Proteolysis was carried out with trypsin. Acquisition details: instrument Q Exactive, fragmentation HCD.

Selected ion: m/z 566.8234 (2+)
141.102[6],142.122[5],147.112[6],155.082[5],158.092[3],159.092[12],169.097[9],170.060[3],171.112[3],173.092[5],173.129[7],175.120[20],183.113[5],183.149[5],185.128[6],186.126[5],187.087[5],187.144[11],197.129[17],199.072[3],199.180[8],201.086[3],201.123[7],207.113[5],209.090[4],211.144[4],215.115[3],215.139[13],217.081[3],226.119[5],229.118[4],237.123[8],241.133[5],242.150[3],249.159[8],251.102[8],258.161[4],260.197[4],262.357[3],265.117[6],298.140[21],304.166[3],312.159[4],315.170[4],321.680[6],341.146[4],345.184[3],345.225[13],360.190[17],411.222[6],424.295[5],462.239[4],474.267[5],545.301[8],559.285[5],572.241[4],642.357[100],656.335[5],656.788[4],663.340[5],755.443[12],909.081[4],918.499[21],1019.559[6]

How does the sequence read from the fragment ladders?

The neutral mass calculated from the precursor m/z 566.8234 and charge 2+ is 1131.632 Da.

The y series goes from the C-terminus, and its starting value is water plus a proton (19.018):
y1 175.120: +156.102 = R
y3 345.225: +170.105 = a gap (could be A + V, or G + L/I, in either order)
y4 474.267: +129.042 = E
y5 545.301: +71.034 = A
y6 642.357: +97.056 = P
y7 755.443: +113.086 = L/I
y8 918.499: +163.056 = Y
y9 1019.559: +101.060 = T
Intact peptide (MH+) less the final y ion: 113.08 = L/I

Combined: LTYLPAE{170.105}R. These steps give only the mass of each gap. L = Leu or Ile.

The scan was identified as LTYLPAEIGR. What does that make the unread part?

IG weighs 170.106, for the gap of 170.105.
The whole peptide comes to 1131.629 Da, against 1131.632 measured.

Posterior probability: 99%
Marked peaks: 141.102 = int(PA-CO), 158.092 = y1-NH3, 169.097 = int(PA), 171.112 = int(IG), 173.092 = int(AE-CO), 175.120 = y1, 183.149 = int(LP-CO), 187.144 = a2, 197.129 = b2-H2O, 201.086 = int(AE), 211.144 = int(LP), 215.115 = y2-NH3, 215.139 = b2, 237.123 = int(TY-CO), 265.117 = int(TY), 298.140 = int(PAE), 321.680 = y6^2, 345.225 = y3, 360.190 = b3-H2O, 411.222 = int(LPAE), 474.267 = y4, 545.301 = y5, 642.357 = y6, 755.443 = y7, 918.499 = y8, 1019.559 = y9